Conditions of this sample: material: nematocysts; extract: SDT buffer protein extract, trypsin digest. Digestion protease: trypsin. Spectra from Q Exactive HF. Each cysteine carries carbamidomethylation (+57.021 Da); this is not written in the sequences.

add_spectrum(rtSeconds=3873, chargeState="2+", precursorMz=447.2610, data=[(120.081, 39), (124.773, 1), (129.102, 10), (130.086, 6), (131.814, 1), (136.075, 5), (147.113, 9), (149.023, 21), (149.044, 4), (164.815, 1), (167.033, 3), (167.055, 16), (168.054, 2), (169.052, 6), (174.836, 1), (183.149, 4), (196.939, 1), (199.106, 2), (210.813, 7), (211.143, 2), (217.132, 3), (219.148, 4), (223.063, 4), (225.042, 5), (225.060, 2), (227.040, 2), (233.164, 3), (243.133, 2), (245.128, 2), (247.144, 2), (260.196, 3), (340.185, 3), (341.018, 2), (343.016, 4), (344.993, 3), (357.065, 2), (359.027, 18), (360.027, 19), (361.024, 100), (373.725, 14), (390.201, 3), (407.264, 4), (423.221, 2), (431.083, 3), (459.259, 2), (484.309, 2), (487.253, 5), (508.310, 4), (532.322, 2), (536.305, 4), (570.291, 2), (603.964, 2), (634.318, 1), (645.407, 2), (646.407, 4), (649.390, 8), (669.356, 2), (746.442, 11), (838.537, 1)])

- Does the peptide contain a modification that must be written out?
  The answer is no.

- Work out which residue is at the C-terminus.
  The residue is lysine (K).

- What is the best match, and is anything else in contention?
  FPLEFLK, probability 0.99

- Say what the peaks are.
  120.081 = immonium F, 129.102 = y1-18, 130.086 = y1-17, 147.113 = y1, 217.132 = a2, 245.128 = b2, 260.196 = y2, 340.185 = int(PLE), 373.725 = y6^2, 390.201 = int(LEF), 407.264 = y3, 459.259 = a4, 487.253 = b4, 536.305 = y4, 634.318 = b5, 649.390 = y5, 746.442 = y6

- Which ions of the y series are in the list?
  y1, y2, y3, y4, y5 and y6.

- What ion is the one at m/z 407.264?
  The peak at m/z 407.264 is assigned to y3, which represents the last 3 residues (FLK), charge 1+.

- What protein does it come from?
  Transportin-3 (LOC116301047, A0A6P8IGQ5, Actinia tenebrosa), residues 762 to 768.